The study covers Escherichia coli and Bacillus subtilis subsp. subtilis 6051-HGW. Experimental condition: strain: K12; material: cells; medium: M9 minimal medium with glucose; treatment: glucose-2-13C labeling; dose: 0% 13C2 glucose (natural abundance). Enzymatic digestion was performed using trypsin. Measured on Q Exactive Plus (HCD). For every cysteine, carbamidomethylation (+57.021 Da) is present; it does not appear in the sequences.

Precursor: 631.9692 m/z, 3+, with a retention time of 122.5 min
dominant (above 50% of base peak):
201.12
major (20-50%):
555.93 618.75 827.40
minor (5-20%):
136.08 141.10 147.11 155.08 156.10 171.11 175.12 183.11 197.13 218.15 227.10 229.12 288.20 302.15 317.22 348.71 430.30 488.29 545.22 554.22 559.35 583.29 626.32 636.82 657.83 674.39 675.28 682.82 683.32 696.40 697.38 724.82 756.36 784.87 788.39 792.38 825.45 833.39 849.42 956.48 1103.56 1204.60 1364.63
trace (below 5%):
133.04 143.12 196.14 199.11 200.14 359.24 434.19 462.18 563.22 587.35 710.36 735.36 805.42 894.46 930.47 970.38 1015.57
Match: DIPGFCTFMEHELVAK
Assignment confidence: secure, 99%
Calculated monoisotopic mass: 1892.8801 Da | Precursor error: +3.0 ppm | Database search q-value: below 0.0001 | From protein: Sulfur carrier protein TusA (tusA, P0A892) | Species: Escherichia coli | Residues the ladder does not order: D1-I2
Explained peaks: {"147.11": "y1", "218.15": "y2", "317.22": "y3", "430.30": "y4", "559.35": "y5", "348.71": "y6^2+", "825.45": "y7", "956.48": "y8", "1103.56": "y9", "1204.60": "y10", "1364.63": "y11", "682.82": "y11^2+", "756.36": "y12^2+", "784.87": "y13^2+", "833.39": "y14^2+", "555.93": "y14^3+", "229.12": "b2", "200.14": "y2-18", "201.12": "a2", "143.12": "int(VA-28)", "155.08": "int(PG)", "171.11": "int(VA)", "302.15": "int(PGF)", "462.18": "int(PGFC)", "545.22": "int(FMEH)", "133.04": "C(cam) immonium", "683.32": "y11^2+ 13C"}